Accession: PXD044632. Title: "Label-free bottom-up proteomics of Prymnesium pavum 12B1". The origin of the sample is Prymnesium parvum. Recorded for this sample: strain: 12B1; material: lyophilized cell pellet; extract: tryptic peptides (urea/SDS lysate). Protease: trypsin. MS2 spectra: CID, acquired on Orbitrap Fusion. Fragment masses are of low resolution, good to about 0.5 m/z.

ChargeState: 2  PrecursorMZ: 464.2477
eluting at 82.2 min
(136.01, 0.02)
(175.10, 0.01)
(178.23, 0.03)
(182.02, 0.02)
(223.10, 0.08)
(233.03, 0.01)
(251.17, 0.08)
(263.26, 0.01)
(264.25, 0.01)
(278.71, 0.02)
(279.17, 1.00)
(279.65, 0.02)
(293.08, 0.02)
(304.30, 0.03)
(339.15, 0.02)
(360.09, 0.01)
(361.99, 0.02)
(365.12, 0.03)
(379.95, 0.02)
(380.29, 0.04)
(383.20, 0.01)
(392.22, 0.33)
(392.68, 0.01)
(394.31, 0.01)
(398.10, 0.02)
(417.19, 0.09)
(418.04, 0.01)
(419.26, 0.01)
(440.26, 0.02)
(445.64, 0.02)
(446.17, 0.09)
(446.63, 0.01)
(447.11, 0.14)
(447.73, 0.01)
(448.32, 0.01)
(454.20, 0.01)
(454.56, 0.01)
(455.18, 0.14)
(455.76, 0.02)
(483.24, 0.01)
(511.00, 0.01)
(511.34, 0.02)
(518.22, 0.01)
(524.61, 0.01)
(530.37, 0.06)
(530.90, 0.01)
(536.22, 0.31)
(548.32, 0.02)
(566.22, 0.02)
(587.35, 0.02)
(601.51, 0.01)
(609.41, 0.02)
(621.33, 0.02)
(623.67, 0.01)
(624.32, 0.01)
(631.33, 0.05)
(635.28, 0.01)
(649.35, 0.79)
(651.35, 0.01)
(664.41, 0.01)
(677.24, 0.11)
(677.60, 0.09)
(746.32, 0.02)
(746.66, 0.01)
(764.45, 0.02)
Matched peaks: 304.30: y2+ | 417.19: y3+ | 530.37: y4+ | 677.24: y5+ | 339.15: y5++ | 251.17: b2+ | 511.34: b4+ | 380.29: b3-H2O+ | 223.10: a2+ | 455.18: p-H2O++ | 418.04: y3+ M+1
Rank 1: YSFLLER
Confidence in the match: 0.90
Modified residues: none; Molecular formula: C44H66N10O12; Monoisotopic mass: 926.4862 Da; Mass error: -5.7 ppm; Explained intensity: 17%; Species: Prymnesium parvum